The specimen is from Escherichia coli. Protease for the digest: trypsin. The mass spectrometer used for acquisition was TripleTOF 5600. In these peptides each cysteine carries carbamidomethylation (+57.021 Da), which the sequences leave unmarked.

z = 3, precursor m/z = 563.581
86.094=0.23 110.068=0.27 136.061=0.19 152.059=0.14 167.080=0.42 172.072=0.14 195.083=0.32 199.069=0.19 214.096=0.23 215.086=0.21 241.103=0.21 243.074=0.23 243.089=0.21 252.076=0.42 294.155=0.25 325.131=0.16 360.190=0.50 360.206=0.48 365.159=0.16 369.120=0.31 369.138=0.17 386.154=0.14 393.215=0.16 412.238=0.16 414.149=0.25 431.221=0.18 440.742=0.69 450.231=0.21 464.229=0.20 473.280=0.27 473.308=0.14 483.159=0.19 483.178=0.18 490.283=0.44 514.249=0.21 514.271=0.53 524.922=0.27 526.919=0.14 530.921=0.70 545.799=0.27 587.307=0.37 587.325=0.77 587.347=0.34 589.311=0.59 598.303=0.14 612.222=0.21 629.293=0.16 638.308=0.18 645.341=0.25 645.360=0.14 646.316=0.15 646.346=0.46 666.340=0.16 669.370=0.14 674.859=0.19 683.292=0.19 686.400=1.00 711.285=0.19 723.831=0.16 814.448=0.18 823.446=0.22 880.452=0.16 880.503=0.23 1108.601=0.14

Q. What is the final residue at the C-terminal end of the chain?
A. That is arginine (R).

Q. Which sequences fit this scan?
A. {"[Gln->pyro-Glu]-QMGNS[Phospho]EVGHVNLGAGR": 0.99}

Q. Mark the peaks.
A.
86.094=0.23 [immonium L/I] 110.068=0.27 [n/a] 136.061=0.19 [n/a] 152.059=0.14 [n/a] 167.080=0.42 [n/a] 172.072=0.14 [int(GN)] 195.083=0.32 [n/a] 199.069=0.19 [n/a] 214.096=0.23 [n/a] 215.086=0.21 [a2+] 241.103=0.21 [n/a] 243.074=0.23 [n/a] 243.089=0.21 [n/a] 252.076=0.42 [n/a] 294.155=0.25 [n/a] 325.131=0.16 [n/a] 360.190=0.50 [n/a] 360.206=0.48 [y4+] 365.159=0.16 [n/a] 369.120=0.31 [n/a] 369.138=0.17 [n/a] 386.154=0.14 [a4+] 393.215=0.16 [n/a] 412.238=0.16 [y8++] 414.149=0.25 [b4+] 431.221=0.18 [n/a] 440.742=0.69 [y9++] 450.231=0.21 [n/a] 464.229=0.20 [n/a] 473.280=0.27 [y5+] 473.308=0.14 [n/a] 483.159=0.19 [b5-H3PO4+] 483.178=0.18 [n/a] 490.283=0.44 [y10++] 514.249=0.21 [n/a] 514.271=0.53 [n/a] 524.922=0.27 [n/a] 526.919=0.14 [n/a] 530.921=0.70 [p-H3PO4+++] 545.799=0.27 [y11-H2O++] 587.307=0.37 [n/a] 587.325=0.77 [y6+] 587.347=0.34 [n/a] 589.311=0.59 [y12-H3PO4++] 598.303=0.14 [n/a] 612.222=0.21 [b6-H3PO4+] 629.293=0.16 [y12-H2O++] 638.308=0.18 [y12++] 645.341=0.25 [n/a] 645.360=0.14 [n/a] 646.316=0.15 [y13-H3PO4++] 646.346=0.46 [n/a] 666.340=0.16 [n/a] 669.370=0.14 [y7-NH3+] 674.859=0.19 [y14-H3PO4++] 683.292=0.19 [n/a] 686.400=1.00 [y7+] 711.285=0.19 [b7-H3PO4+] 723.831=0.16 [y14++] 814.448=0.18 [n/a] 823.446=0.22 [y8+] 880.452=0.16 [n/a] 880.503=0.23 [n/a] 1108.601=0.14 [y11+]

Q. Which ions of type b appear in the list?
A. b4.

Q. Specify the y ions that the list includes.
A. y4, y5, y6, y7, y8, y9, y10, y11, y12 and y14.